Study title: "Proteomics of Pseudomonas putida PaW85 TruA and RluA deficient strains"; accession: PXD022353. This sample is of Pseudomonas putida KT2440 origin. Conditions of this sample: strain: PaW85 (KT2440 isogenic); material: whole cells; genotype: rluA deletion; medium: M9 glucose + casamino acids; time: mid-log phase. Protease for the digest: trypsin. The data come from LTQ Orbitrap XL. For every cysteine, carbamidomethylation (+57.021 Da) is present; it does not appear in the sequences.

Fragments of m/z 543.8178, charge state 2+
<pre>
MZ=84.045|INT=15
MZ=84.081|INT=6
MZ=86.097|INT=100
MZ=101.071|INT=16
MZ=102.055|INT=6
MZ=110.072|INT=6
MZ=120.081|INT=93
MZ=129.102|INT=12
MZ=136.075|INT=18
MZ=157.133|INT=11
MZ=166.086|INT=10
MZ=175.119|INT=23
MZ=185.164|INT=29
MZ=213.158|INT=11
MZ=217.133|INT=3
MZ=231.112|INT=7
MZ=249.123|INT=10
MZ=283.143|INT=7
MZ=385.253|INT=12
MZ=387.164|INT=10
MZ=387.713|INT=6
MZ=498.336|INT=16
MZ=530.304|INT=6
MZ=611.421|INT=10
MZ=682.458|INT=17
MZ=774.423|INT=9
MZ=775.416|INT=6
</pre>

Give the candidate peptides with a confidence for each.
EFQAILPLR (confidence 99%)

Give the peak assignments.
84.045	E-H2O immonium
86.097	L/I immonium
101.071	Q immonium
102.055	a_1+
120.081	F immonium
175.119	y_1+
249.123	a_2+
385.253	y_3+
387.164	b_3-H2O+
498.336	y_4+
611.421	y_5+
682.458	y_6+

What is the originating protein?
DNA topoisomerase 4 subunit B (parE, Q88DB2), residues 437 to 445.

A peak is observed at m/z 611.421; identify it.
The peak at m/z 611.421 comes from y_5+, that is, the last 5 residues (ILPLR), charge 1+.